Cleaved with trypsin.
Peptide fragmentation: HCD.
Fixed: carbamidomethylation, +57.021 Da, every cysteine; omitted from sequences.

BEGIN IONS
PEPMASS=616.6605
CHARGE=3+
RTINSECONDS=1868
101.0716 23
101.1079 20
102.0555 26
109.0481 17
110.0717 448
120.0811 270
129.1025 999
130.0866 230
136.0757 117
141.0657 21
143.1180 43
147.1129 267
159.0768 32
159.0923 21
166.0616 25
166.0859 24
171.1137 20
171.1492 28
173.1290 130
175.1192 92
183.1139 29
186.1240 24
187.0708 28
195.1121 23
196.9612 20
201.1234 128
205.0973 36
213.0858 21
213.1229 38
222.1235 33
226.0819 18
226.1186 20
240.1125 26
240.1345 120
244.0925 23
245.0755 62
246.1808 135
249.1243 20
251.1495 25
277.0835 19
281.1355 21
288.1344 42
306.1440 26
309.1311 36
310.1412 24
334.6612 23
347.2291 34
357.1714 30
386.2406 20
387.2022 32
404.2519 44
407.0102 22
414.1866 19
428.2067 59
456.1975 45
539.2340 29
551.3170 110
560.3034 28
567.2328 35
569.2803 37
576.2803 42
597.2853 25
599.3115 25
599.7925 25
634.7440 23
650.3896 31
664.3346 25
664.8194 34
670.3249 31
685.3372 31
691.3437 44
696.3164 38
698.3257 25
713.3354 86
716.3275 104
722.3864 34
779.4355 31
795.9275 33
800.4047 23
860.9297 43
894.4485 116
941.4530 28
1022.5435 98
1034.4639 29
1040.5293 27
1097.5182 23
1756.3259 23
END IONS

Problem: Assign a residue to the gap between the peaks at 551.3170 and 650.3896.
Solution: The spacing comes out at 99.0726. That corresponds to valine (V), residue mass 99.0684.

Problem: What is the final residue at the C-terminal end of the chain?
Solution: Residue: lysine (K).

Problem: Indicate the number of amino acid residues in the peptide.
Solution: Peptide length = 17 residues.

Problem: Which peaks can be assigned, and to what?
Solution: 101.1079 is a(1), 102.0555 is E immonium, 110.0717 is H immonium, 120.0811 is F immonium, 129.1025 is y(1)-H2O, 130.0866 is y(1)-NH3, 141.0657 is internal GT-H2O, 147.1129 is y(1), 159.0768 is internal GT, 173.1290 is internal TV-CO, 183.1139 is internal TV-H2O, 201.1234 is internal TV, 205.0973 is internal FG, 240.1345 is b(2)-H2O, 245.0755 is internal DE, 246.1808 is y(2), 251.1495 is internal HI, 288.1344 is internal FGT-H2O, 306.1440 is internal FGT, 309.1311 is internal GGGH, 347.2291 is y(3), 357.1714 is b(7)++, 386.2406 is y(4)-H2O, 387.2022 is b(3)-H2O, 404.2519 is y(4), 551.3170 is y(5), 576.2803 is b(6), 599.7925 is b(11)++, 650.3896 is y(6), 685.3372 is a(7), 696.3164 is b(7)-NH3, 713.3354 is b(7), 722.3864 is y(14)++, 779.4355 is y(7), 795.9275 is y(15)++, 894.4485 is y(8), 1022.5435 is y(9)

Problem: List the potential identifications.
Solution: KEFGGGHIKDEVFGTVK
Probability: 99%

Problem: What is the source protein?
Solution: Twinfilin-1 (TWF1, Q12792), residues 110 to 126.

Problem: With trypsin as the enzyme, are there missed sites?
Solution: Missed after K1 and K9; count 2.

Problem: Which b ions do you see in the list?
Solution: b6, b7 and b11.

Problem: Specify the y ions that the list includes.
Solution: y1, y2, y3, y4, y5, y6, y7, y8, y9, y14 and y15.